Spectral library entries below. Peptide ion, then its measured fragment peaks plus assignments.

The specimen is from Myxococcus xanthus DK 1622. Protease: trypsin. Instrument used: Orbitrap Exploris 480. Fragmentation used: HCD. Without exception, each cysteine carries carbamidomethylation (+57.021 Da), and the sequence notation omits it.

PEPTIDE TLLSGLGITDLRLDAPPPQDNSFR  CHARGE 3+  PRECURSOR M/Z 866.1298
258.1437 4 LSG internal
266.1494 6 APP internal
268.1640 4
283.1982 5
284.1211 7
328.2244 14 b3
341.1824 6
342.1999 5
365.2176 5
383.1884 4
454.2639 5 b5-H2O
466.2702 6
472.2736 9 b5
480.7290 8 y8^2
482.3099 9
489.2679 6
511.2561 4
523.2643 13 y4
528.3352 5
529.2547 30 y9^2
555.3135 26
557.3728 5
567.3265 15
588.3407 6
610.3223 5
624.3704 5 b7-H2O
648.4094 4
663.3817 5
678.3528 4
682.3436 7
694.8749 7
813.4226 32 y14^2
821.3690 5
857.9431 5
863.4095 8 y7
871.4446 7
884.4843 5
901.9927 4
921.4641 34 y16^2
937.4686 5
949.4836 4
960.4567 16 y8
977.9993 18 y17^2
989.4803 4
1006.5136 100 y18^2
1057.5032 12 y9
1063.0687 19 y19^2
1063.5518 21
1091.5647 48 y20^2
1121.5978 14
1126.5938 5
1128.5505 19 y10
1135.0867 95 y21^2
1141.6230 4
1142.6107 5
1159.6156 5
1177.6544 11
1191.6245 63 y22^2
1251.5933 4
1325.7527 5
1388.7625 13
1390.7106 5
1539.8607 9 b15
1540.8905 6
Confidence in the match: 0.99